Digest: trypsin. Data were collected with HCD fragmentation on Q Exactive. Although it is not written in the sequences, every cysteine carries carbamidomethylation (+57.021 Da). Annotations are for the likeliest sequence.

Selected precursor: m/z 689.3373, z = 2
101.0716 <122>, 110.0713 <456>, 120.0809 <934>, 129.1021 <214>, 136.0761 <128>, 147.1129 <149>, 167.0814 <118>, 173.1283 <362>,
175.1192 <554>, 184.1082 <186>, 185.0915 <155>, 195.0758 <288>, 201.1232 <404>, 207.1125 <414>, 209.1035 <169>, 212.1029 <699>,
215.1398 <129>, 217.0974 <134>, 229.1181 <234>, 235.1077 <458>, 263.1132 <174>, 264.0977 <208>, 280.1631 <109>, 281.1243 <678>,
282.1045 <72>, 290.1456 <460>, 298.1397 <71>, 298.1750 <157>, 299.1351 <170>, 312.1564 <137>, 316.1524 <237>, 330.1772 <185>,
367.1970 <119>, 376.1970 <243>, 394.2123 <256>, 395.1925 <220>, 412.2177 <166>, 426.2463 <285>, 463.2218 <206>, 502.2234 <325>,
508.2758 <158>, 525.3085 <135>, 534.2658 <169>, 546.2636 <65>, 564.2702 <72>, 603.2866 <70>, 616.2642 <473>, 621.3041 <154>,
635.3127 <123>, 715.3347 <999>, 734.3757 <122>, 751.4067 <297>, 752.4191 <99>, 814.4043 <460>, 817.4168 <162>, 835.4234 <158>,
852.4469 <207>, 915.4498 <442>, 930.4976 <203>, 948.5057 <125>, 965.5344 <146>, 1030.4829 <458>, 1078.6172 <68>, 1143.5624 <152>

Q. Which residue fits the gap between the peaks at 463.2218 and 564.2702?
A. The interval measures 101.0484 and matches threonine (T), residue mass 101.0477.

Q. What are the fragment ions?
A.
120.0809	immonium F
173.1283	internal SL-CO
175.1192	y1
184.1082	internal NP-CO
201.1232	internal SL
207.1125	a2
212.1029	internal NP
217.0974	b2-H2O
229.1181	internal LD
235.1077	b2
290.1456	y2
298.1397	internal SLD-H2O
316.1524	internal SLD
330.1772	b3-H2O
463.2218	b4
502.2234	y4
546.2636	b5-H2O
564.2702	b5
616.2642	y5
715.3347	y6
814.4043	y7
915.4498	y8
1030.4829	y9
1143.5624	y10

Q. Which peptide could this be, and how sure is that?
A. FSLDTVVNPDDR
Reliability: 99%

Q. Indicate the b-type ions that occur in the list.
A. b2, b4 and b5.